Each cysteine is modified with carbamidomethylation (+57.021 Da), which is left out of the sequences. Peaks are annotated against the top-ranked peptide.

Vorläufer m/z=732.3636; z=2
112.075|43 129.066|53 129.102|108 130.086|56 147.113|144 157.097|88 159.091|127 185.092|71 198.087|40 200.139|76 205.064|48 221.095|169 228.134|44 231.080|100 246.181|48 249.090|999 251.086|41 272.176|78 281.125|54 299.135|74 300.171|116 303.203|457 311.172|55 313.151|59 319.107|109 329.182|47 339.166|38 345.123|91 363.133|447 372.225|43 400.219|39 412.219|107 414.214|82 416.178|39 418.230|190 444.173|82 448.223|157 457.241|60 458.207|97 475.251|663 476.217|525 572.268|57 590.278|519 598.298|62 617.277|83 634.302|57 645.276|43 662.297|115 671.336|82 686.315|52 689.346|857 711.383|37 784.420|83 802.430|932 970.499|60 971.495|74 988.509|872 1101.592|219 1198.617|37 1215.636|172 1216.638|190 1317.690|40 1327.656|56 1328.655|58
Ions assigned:
y1 +K	147.113
y2 +V	246.181
y3 +G	303.203
y4 +N(+0.98)	418.230
y5 +G	475.251
y6 +D	590.278
y7 +V	689.346
y8 +I	802.430
y9 +W	988.509
y10 +L	1101.592
y11 +N	1215.636
b2 +M(+15.99)T	249.090
b3 +N	363.133
b4 +L	476.217
b5 +W	662.297
y1-H2O	129.102
y1-NH3	130.086
y4-H2O	400.219
y6-H2O	572.268
y7-H2O	671.336
y8-H2O	784.420
y9-H2O	970.499
y11-NH3	1198.617
b2-CH4SO	185.092
b2-H2O	231.080
b3-CH4SO	299.135
b3-H2O	345.123
b4-CH4SO	412.219
b4-H2O	458.207
b5-CH4SO	598.298
b5-NH3	645.276
b6-CH4SO	711.383
a2	221.095
a4	448.223
a5	634.302
int. GV	157.097
int. NL-CO	200.139
int. NL	228.134
int. LW-CO	272.176
int. LW	300.171
int. TNL-H2O	311.172
int. TNL	329.182
int. NLW	414.214
W immonium	159.091
y11 isotope	1216.638
Assignment: M(+15.99)TNLWIVDGN(+0.98)GVK - almost certain, 99%
Share of listed intensity explained: 90%
Bonds covered: 11 of 12
Neutral mass: 1462.713 Da
Order not fixed by the main ion series: M1-T2

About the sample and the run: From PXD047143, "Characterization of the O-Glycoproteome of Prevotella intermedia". This one is from Prevotella intermedia ATCC 25611 = DSM 20706. Sample details: strain: ATCC 25611. Digestion protease: trypsin. Spectra from Orbitrap Fusion Lumos.